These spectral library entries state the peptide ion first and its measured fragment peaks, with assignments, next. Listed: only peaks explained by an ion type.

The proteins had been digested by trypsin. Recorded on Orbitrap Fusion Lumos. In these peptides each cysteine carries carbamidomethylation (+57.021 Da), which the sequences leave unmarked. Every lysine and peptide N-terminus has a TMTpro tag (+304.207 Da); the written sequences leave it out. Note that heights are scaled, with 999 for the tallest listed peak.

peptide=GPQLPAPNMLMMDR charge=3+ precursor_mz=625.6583
141.102 97 PA-CO internal
169.096 48 PA internal
175.118 123 y_1
212.102 158 PN internal
226.118 24 PQ internal
273.118 22 y_2-NH3
305.213 40 intact tag
343.143 120 PNM internal
359.174 22 NML internal
362.235 468 b_1
404.159 21 y_3-NH3
421.185 44 y_3
456.228 49 PNML internal
459.286 26 b_2
495.714 18 y_8-NH3²⁺
504.226 103 y_8²⁺
552.225 179 y_4
559.351 218 a_3
587.346 999 b_3
665.309 146 y_5
672.434 170 a_4
700.429 389 b_4
796.348 128 y_6
797.480 15 b_5
840.528 24 a_6
868.519 57 b_6
893.364 16 y_7-NH3
910.391 157 y_7
1007.443 407 y_8
1078.479 77 y_9
1175.533 309 y_10
1176.536 315 y_10 iso1
P(correct): 0.99

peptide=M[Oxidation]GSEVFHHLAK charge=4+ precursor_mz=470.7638
110.071 102 imm H
120.080 31 imm F
305.214 158 intact tag
384.202 36 VFH internal
386.753 90 y_4²⁺
451.319 999 y_1
452.249 52 b_1
455.281 45 y_5²⁺
509.271 52 b_2
522.356 151 y_2
635.440 103 y_3
661.345 25 b_4-CH4SO
725.342 49 b_4
772.495 47 y_4
P(correct): 0.99

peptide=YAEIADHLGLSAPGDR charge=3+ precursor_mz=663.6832
110.071 571 imm H
175.119 225 y_1
223.155 50 HL-CO internal
225.098 58 DH-CO internal
251.150 57 HL internal
253.093 40 DH internal
270.108 31 PGD internal
300.154 19 IAD internal
305.214 29 intact tag
324.131 38 ADH internal
330.140 16 y_3-NH3
366.177 32 DHL internal
427.193 261 y_4-NH3
440.282 21 a_1
444.219 195 y_4
468.277 127 b_1
498.230 21 y_5-NH3
511.771 67 y_10²⁺
515.257 87 y_5
539.315 68 b_2
543.780 46 b_7-H2O²⁺
552.785 354 b_7²⁺
602.288 266 y_6
609.328 63 b_8²⁺
637.837 149 b_9²⁺
668.357 528 b_3
715.372 124 y_7
728.890 34 b_11-H2O²⁺
754.381 31 y_8-H2O
772.393 999 y_8
781.440 164 b_4
852.478 132 b_5
867.470 15 y_9-H2O
868.456 14 y_9-NH3
885.477 403 y_9
967.504 815 b_6
1022.535 109 y_10
1104.568 22 b_7
1137.568 68 y_11
1208.599 66 y_12
1209.604 73 y_12 iso1
1321.685 22 y_13
1450.725 16 y_14
1451.727 21 y_14 iso1
P(correct): 0.99